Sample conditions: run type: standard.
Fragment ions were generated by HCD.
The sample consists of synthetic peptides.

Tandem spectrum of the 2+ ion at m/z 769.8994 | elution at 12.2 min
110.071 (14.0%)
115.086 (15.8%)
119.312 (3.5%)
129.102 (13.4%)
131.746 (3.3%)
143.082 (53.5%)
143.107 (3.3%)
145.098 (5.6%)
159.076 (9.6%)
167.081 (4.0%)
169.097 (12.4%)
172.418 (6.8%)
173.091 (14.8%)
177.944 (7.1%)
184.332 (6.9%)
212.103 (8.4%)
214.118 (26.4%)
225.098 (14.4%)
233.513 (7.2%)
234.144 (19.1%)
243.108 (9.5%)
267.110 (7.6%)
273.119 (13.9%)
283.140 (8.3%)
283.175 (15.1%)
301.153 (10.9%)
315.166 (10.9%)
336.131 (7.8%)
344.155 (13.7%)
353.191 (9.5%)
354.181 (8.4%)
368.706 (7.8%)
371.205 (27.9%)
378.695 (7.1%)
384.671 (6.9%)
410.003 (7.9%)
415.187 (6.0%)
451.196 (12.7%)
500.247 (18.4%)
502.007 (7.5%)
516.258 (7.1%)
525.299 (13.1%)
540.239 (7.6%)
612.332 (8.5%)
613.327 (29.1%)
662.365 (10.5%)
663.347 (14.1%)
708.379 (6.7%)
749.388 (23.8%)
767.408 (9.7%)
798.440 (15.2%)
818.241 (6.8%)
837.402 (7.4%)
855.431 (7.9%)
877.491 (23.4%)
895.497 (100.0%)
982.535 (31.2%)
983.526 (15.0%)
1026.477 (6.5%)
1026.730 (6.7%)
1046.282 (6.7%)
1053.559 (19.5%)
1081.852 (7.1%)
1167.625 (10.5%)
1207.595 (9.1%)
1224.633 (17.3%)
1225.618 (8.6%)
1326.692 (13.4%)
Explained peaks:
m/z 234.144: y2
m/z 371.205: y3
m/z 500.247: y4
m/z 613.327: y5
m/z 798.440: y7
m/z 895.497: y8
m/z 982.535: y9
m/z 1053.559: y10
m/z 1167.625: y11
m/z 1224.633: y12
m/z 663.347: y13++
m/z 143.082: b2
m/z 214.118: b3
m/z 315.166: b4
m/z 129.102: y1-H2O
m/z 353.191: y3-H2O
m/z 877.491: y8-H2O
m/z 1207.595: y12-NH3
m/z 354.181: b5-H2O
m/z 540.239: b7-NH3
m/z 115.086: a2
m/z 145.098: int(AT-CO)
m/z 159.076: int(TG)
m/z 173.091: int(AT)
m/z 225.098: int(HS)
m/z 243.108: int(GNA)
m/z 267.110: int(EH)
m/z 273.119: int(TGN)
m/z 283.175: int(PGK)
m/z 344.155: int(ATGN)
m/z 525.299: int(PGKLE)
m/z 662.365: int(PGKLEH)
m/z 110.071: imm H
ID: AAATGNASPGKLEHSK (confidence 0.99)
Mods: none; Formula: C64H107N21O23; Precursor error: -0.4 ppm; Cleavages seen: 12 of 15